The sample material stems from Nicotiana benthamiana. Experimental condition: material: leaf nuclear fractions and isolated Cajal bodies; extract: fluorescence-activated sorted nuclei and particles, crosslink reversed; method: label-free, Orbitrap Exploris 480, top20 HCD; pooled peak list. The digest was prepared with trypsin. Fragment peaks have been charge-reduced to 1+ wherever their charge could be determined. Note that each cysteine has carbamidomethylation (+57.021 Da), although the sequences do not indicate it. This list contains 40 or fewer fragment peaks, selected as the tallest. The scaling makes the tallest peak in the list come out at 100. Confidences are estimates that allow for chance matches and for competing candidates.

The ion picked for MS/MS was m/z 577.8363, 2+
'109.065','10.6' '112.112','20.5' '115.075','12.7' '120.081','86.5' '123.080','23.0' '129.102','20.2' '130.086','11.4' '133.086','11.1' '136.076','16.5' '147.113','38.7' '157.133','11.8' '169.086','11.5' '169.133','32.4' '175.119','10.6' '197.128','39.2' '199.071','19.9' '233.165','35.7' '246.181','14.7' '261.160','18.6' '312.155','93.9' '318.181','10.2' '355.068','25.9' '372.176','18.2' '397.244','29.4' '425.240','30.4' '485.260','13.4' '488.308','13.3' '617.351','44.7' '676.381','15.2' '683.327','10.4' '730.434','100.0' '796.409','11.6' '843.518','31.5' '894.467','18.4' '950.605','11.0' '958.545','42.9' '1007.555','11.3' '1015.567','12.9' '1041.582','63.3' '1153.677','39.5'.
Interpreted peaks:
147.113,y1 +K
246.181,y2 +V
488.308,y4 +EL
617.351,y5 +E
730.434,y6 +I
843.518,y7 +I
958.545,y8 +D
1015.567,y9 +G
197.128,b2 +[Delta:H(2)C(2)]-IG
312.155,b3 +D
425.240,b4 +I
796.409,b7 +IEE
129.102,y1-H2O
130.086,y1-NH3
112.112,a1
169.133,a2
397.244,a4
372.176,int IEE
485.260,int IIEE
Match: [Delta:H(2)C(2)]-IGDIIEELVK
Confidence in the match: likely, 70%
Precursor neutral mass: 1153.658 Da